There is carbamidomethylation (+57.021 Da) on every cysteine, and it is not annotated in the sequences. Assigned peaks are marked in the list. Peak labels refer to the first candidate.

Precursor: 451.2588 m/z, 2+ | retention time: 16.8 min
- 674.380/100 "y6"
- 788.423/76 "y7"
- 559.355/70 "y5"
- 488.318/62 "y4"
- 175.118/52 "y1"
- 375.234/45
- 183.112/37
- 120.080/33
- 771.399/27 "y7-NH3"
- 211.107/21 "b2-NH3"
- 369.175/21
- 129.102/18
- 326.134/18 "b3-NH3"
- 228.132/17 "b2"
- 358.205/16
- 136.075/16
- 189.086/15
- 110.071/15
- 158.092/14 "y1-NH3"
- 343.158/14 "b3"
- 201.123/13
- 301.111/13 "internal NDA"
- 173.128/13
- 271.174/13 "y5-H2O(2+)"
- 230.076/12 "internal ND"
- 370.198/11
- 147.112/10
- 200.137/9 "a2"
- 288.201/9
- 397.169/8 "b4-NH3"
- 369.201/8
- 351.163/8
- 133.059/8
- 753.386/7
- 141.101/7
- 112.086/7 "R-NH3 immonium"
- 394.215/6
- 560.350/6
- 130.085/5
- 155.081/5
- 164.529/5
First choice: LNDATLVR 98%
Modified residues: none | Monoisotopic mass: 900.5029 Da | Share of listed intensity explained: 61% | Backbone bonds with an ion: 5 of 7 | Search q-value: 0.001

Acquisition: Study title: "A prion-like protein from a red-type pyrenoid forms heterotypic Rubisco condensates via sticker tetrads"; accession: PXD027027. The origin of the sample is Phaeodactylum tricornutum CCAP 1055/1. Conditions of this sample: strain: CCAP 1055/1; material: cells, soluble lysate fraction; extract: anti-Rubisco co-immunoprecipitation; treatment: DSP crosslinking. Proteins were digested with trypsin. For these measurements the instrument was Q Exactive and fragmentation was done by HCD.